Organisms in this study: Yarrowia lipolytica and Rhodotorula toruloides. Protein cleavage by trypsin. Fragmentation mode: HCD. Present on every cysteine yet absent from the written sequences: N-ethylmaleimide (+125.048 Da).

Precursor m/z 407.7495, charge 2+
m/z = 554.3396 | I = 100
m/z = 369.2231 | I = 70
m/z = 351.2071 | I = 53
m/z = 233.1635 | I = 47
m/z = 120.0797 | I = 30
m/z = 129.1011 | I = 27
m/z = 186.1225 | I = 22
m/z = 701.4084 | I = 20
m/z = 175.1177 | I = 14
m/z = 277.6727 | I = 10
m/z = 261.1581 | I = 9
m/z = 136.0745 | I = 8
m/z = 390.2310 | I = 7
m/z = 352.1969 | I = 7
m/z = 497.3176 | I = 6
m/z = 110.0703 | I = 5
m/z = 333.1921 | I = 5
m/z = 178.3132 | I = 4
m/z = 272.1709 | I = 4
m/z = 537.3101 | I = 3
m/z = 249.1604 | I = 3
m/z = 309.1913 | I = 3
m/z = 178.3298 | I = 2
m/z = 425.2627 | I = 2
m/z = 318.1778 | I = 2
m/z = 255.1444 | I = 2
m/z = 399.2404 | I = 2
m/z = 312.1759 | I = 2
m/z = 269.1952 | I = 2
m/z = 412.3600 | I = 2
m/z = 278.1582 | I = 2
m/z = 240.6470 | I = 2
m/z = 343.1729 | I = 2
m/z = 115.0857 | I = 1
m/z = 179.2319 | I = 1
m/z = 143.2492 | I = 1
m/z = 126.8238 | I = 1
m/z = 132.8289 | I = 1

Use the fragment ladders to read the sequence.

The precursor ion (m/z 407.7495, charge 2+) has a neutral mass of 813.484 Da.

The y ladder begins at 19.018 (water plus a proton) and is read from the C-terminus:
y1 175.1177: +156.0999 = R
y2 272.1709: +97.0532 = P
y3 369.2231: +97.0522 = P
y4 497.3176: +128.0945 = K
y5 554.3396: +57.0220 = G
y6 701.4084: +147.0688 = F
Delta mass, final y ion to intact peptide (MH+): 113.08 = L/I

From a start of one proton (1.007), the b ions read from the N-terminal end:
b2 261.1581: +260.1508 = possibly F + L/I
b3 318.1778: +57.0197 = G

Calculated mass 813.486 Da; matched peptide LFGKPPR. Caveat: nothing in these steps tells L from I.

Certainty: 99%
Matched peaks: 175.1177 (y1) | 272.1709 (y2) | 369.2231 (y3) | 497.3176 (y4) | 249.1604 (y4²⁺) | 554.3396 (y5) | 277.6727 (y5²⁺) | 701.4084 (y6) | 351.2071 (y6²⁺) | 261.1581 (b2) | 318.1778 (b3) | 255.1444 (y2-NH3) | 352.1969 (y3-NH3) | 240.6470 (y4-NH3²⁺) | 537.3101 (y5-NH3) | 233.1635 (a2) | 186.1225 (internal-GK) | 333.1921 (internal-FGK) | 120.0797 (imm. F)